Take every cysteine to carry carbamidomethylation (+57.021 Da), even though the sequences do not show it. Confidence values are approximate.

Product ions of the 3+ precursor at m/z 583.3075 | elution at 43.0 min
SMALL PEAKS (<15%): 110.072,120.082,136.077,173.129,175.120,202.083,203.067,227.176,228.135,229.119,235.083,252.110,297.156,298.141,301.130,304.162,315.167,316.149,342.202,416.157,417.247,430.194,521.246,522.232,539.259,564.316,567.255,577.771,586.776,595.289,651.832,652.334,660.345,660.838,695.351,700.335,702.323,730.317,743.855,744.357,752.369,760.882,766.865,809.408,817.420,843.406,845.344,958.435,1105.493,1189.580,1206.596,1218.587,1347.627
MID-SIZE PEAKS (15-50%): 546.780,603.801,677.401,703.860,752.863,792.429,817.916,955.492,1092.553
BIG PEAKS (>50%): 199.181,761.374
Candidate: LIN(+0.98)SINHYDLFIER
How sure: confident, 99%
Modified residues: deamidation on N3 | Molecular formula: C80H122N20O24 | Bond coverage: 13 of 13 | Source protein: Cytosolic 5'-nucleotidase 1A (NT5C1A, Q9BXI3) | Protein positions: 137-150 | Organism: Homo sapiens | Measured neutral mass: 1746.901 Da
Peaks accounted for: 175.12 is y1, 304.16 is y2, 417.25 is y3, 564.32 is y4, 677.40 is y5, 792.43 is y6, 955.49 is y7, 1092.55 is y8, 546.78 is y8++, 1206.60 is y9, 603.80 is y9++, 660.35 is y10++, 703.86 is y11++, 761.37 is y12++, 817.92 is y13++, 227.18 is b2, 342.20 is b3, 595.29 is y9-NH3++, 651.83 is y10-NH3++, 695.35 is y11-NH3++, 752.37 is y12-H2O++, 752.86 is y12-NH3++, 809.41 is y13-NH3++, 199.18 is a2, 203.07 is internal N(+0.98)S, 228.14 is internal IN, 229.12 is internal IN(+0.98), 252.11 is internal NH, 297.16 is internal SIN-H2O, 298.14 is internal IN(+0.98)S-H2O, 301.13 is internal HY, 315.17 is internal SIN, 316.15 is internal IN(+0.98)S, 416.16 is internal HYD, 430.19 is internal N(+0.98)SIN, 110.07 is imm H, 120.08 is imm F, 136.08 is imm Y, 652.33 is y10-NH3++ isotope

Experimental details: Sample: Homo sapiens. Enzymatic digestion was performed using trypsin. Fragmentation type: HCD.